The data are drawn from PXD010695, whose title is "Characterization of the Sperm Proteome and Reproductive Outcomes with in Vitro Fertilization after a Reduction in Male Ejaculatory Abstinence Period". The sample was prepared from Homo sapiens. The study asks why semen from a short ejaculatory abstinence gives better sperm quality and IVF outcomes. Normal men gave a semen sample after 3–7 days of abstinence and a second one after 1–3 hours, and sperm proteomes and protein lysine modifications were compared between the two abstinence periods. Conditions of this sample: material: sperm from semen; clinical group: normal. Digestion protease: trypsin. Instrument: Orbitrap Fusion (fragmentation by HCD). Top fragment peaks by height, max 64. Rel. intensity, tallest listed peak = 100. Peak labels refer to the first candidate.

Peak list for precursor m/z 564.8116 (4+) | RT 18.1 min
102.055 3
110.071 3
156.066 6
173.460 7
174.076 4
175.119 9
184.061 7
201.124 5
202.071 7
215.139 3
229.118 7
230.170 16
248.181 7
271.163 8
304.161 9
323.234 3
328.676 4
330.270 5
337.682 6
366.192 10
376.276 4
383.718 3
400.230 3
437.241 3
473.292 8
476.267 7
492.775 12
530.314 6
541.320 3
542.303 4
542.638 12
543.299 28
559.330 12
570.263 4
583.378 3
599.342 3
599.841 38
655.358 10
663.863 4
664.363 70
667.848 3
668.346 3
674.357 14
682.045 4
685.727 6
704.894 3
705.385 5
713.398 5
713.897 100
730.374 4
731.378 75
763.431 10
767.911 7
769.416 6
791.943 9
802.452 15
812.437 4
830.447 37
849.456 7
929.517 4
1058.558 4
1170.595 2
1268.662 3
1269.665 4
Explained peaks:
m/z 175.12: y1
m/z 304.16: y2
m/z 570.26: y4
m/z 492.78: y6^2+
m/z 543.30: y7^2+
m/z 599.84: y8^2+
m/z 400.23: y8^3+
m/z 664.36: y9^2+
m/z 713.90: y10^2+
m/z 476.27: y10^3+
m/z 763.43: y11^2+
m/z 791.94: y12^2+
m/z 849.46: y13^2+
m/z 559.33: b2
m/z 674.36: b3
m/z 337.68: b3^2+
m/z 731.38: b4
m/z 366.19: b4^2+
m/z 830.45: b5
m/z 929.52: b6
m/z 1058.56: b7
m/z 655.36: y9-18^2+
m/z 704.89: y10-18^2+
m/z 705.39: y10-17^2+
m/z 541.32: b2-18
m/z 542.30: b2-17
m/z 271.16: b2-18^2+
m/z 328.68: b3-18^2+
m/z 812.44: b5-18
m/z 802.45: a5
m/z 201.12: int(VE-28)
m/z 215.14: int(IT)
m/z 229.12: int(VE)
m/z 102.06: E immonium
m/z 110.07: H immonium
m/z 230.17: tag ion
Shortlist:
1. (+229.16)-TK(+100.02)DGVVEITGK(+229.16)HEER (fairly high, 90%)
Modified residues: a TMT 6/10/11-plex tag on the N-terminus, succinylation on K2 and a TMT 6/10/11-plex tag on K11; Molecular formula: C91[13C]8H164N24[15N]2O33; Calculated mass: 2255.2163 Da; Precursor mass error: +0.4 ppm; Measured neutral mass: 2255.217 Da